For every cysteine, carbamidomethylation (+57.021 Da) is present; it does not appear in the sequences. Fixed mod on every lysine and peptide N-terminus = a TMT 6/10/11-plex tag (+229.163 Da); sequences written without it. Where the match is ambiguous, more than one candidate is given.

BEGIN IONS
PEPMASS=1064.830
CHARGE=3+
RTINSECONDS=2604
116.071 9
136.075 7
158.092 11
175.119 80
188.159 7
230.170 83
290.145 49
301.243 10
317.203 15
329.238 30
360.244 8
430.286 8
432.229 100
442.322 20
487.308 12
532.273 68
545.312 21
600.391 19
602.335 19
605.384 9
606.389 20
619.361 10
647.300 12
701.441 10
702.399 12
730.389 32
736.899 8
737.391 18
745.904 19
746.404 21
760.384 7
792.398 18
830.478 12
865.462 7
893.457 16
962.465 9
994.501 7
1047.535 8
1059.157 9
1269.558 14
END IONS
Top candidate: SDIGQYTCDCGTDQTSGKLDIEDR (confidence 0.99)
Modifications: only the fixed ones; Monoisotopic mass: 3191.4753 Da; Protein match: Titin (Ttn, A2ASS6); Position in protein: 13871-13894; Taxon: Mus musculus; Measured neutral mass: 3191.468 Da; Residues the ladder does not order: C8-D9, C10-D13, Q14-K18, I21-E22
Fragment matches:
  136.075 imm. Y
  158.092 y1-NH3
  175.119 y1
  230.170 intact tag
  290.145 y2
  317.203 b1
  432.229 b2
  532.273 y4
  545.312 b3
  602.335 b4
  647.300 y5
  702.399 a5
  730.389 b5
  736.899 y11-H2O^2+
  737.391 y11-NH3^2+
  745.904 y11^2+
  746.404 y11^2+ isotope
  760.384 y6
  865.462 a6
  893.457 b6
  962.465 y15^2+
  994.501 b7
  1059.157 precursor-NH3^3+
  1269.558 b9

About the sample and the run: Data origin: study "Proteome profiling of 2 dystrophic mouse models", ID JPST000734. The specimen is from Mus musculus. The digest was prepared with trypsin. Instrument used: Q Exactive. Fragmentation used: HCD.